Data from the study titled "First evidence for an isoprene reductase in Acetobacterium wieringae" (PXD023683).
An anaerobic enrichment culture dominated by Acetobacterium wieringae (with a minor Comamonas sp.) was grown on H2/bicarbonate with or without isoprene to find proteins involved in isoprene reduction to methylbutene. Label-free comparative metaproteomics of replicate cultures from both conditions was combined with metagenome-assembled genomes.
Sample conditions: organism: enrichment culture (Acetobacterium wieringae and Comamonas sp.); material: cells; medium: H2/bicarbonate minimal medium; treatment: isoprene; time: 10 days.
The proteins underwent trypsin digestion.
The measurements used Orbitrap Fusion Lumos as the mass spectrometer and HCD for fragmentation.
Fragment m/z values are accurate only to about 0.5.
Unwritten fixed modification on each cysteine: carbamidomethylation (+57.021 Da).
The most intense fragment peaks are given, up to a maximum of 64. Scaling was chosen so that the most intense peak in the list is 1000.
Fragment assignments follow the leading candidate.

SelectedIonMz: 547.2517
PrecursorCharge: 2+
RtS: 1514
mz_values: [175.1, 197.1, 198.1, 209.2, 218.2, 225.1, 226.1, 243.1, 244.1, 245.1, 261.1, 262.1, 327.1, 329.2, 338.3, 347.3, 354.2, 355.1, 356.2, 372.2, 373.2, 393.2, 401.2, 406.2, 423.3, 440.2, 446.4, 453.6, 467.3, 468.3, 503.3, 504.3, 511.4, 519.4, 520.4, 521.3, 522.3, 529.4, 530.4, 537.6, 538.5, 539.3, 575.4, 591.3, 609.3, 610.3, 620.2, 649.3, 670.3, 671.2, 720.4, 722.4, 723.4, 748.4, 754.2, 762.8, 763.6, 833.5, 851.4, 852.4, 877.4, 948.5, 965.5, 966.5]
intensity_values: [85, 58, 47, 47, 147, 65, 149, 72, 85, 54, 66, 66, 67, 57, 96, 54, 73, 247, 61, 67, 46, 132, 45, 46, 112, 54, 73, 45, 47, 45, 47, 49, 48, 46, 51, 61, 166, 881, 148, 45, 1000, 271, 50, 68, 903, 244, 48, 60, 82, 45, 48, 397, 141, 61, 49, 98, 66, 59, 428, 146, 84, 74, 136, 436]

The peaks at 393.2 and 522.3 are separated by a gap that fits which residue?
The spacing of 129.1 matches glutamate (E), whose residue mass is 129.0.

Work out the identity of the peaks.
175.1 y1 +R
393.2 y3 +MS
522.3 y4 +E
609.3 y5 +S
722.4 y6 +I
851.4 y7 +E
965.5 y8 +N
243.1 b2 +QN
372.2 b3 +E
244.1 y2-H2O
504.3 y4-H2O
591.3 y5-H2O
833.5 y7-H2O
948.5 y8-NH3
225.1 b2-H2O
226.1 b2-NH3
354.2 b3-H2O
355.1 b3-NH3
467.3 b4-H2O
538.5 prec-H2O^2
356.2 b3-NH3 iso1
610.3 y5 iso1
723.4 y6 iso1
852.4 y7 iso1

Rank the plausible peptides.
QNEISEMSR
Estimated confidence: high, 99%

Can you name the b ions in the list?
b2 and b3.